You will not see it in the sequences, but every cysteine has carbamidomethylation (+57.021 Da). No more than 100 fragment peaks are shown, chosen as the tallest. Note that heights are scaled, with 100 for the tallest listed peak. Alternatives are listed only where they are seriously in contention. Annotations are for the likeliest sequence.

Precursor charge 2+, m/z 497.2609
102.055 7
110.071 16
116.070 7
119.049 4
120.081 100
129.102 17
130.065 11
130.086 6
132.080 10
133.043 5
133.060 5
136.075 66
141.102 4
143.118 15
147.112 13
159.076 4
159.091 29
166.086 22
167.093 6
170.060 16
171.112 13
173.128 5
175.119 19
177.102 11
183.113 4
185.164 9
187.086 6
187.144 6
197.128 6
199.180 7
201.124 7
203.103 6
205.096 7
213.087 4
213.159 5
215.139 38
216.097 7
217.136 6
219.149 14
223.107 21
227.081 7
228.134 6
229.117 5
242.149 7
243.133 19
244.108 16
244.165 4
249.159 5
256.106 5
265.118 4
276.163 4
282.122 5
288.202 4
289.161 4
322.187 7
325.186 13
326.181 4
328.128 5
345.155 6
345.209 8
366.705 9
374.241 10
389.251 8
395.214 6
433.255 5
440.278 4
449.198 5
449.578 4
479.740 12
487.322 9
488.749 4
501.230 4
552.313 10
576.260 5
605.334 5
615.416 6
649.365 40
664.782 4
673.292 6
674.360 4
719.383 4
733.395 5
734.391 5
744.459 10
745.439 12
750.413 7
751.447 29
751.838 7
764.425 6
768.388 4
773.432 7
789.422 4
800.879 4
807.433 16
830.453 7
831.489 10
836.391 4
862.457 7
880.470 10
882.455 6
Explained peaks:
175.12  y1 +R
276.16  y2 +T
389.25  y3 +L
552.31  y4 +Y
649.37  y5 +P
325.19  y5++
750.41  y6 +T
807.43  y7 +G
244.11  b2 +WG
345.16  b3 +T
366.71  y6-H2O++
789.42  y7-H2O
395.21  y7-H2O++
488.75  precursor-NH3++
136.08  immonium Y
159.09  immonium W
Candidates, best first:
- WGTPYLTR (confidence 99%)
Mods: none
Chemical formula: C47H68N12O12
Intensity explained: 25%
Neutral mass: 992.507 Da
Order not shown by the fragments: none

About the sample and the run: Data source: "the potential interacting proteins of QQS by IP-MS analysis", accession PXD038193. Organism of origin: Arabidopsis thaliana. Sample details: material: anthers; time: flower stage 12-15; genotype: wild type; extract: anti-FLAG immunoprecipitation. The proteins were cleaved with trypsin. Spectra from LTQ, fragmentation method HCD.